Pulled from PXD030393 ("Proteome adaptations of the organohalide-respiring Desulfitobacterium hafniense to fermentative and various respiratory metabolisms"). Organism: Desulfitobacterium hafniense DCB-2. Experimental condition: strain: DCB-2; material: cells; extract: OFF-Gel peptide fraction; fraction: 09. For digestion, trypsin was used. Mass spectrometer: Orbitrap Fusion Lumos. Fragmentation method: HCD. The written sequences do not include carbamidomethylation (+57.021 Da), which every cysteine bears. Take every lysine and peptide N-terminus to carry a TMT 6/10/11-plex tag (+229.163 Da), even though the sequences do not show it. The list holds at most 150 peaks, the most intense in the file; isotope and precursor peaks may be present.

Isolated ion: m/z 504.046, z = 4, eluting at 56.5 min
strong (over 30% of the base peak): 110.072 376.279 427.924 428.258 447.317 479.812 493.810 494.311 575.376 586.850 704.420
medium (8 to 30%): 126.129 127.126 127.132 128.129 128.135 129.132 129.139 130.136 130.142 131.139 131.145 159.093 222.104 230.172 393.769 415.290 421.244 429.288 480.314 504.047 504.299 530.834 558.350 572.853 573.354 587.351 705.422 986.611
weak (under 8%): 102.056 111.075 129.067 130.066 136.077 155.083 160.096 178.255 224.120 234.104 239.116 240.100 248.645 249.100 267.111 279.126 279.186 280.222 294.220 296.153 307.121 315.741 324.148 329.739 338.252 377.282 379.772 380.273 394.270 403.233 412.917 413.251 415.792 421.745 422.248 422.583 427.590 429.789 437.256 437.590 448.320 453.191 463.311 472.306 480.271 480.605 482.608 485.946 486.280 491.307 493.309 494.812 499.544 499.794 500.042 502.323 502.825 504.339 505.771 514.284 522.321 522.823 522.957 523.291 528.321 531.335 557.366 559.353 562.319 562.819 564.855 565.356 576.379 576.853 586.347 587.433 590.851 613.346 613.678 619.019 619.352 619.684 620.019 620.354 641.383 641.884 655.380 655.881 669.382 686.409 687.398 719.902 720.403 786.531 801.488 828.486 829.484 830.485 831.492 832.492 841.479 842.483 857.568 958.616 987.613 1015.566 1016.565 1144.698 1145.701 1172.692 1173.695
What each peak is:
ion	m/z
y1 +K	376.279
y2 +A	447.317
y3 +Q	575.376
y4 +E	704.420
y5 +H	841.479
y5++	421.244
y6++ +W	514.284
b1 +K	587.433
b1++	294.220
b2++ +A	329.739
b3 +Q	786.531
b3++	393.769
b4 +A	857.568
b4++	429.288
b5 +E	986.611
b5++	493.810
b6 +W	1172.692
b6++	586.850
b7++ +H	655.380
b7+++	437.256
b8++ +E	719.902
b8+++	480.271
b9+++ +Q	522.957
y3-H2O	557.366
y3-NH3	558.350
y4-H2O	686.409
y4-NH3	687.398
y6-NH3++	505.771
a5	958.616
a6	1144.698
prec-H2O++++	499.544
prec-NH3++++	499.794
prec++++	504.047
internal HE-CO	239.116
internal HE-H2O	249.100
internal HE	267.111
internal WH-CO	296.153
internal WH	324.148
internal EWH	453.191
imm. E	102.056
imm. H	110.072
imm. W	159.093
intact tag	230.172
reporter ion	126.129
reporter ion	127.126
reporter ion	127.132
reporter ion	128.129
reporter ion	128.135
reporter ion	129.132
reporter ion	129.139
reporter ion	130.136
reporter ion	130.142
reporter ion	131.139
reporter ion	131.145
imm. H 13C	111.075
imm. W 13C	160.096
y1 13C	377.282
b3++ 13C	394.270
y5++ 13C	421.745
b4++ 13C	429.789
b7+++ 13C	437.590
y2 13C	448.320
b8+++ 13C	480.605
b5++ 13C	494.311
b5++ 13C2	494.812
prec-NH3++++ 13C	500.042
prec++++ 13C	504.299
b9+++ 13C	523.291
y3-NH3 13C	559.353
y3 13C	576.379
b6++ 13C	587.351
b7++ 13C	655.881
y4 13C	705.422
b8++ 13C	720.403
y5 13C	842.483
b5 13C	987.613
a6 13C	1145.701
b6 13C	1173.695
Candidate: KAQAEWHEQAK - 0.99
Formula: C82[13C]12H148N21[15N]3O24 | Monoisotopic mass: 2012.1412 Da | Share of listed intensity explained: 70% | Bond coverage: 10 of 10 | Organism: Desulfitobacterium hafniense | Observed mass: 2012.155 Da | Termini: one end was not made by the enzyme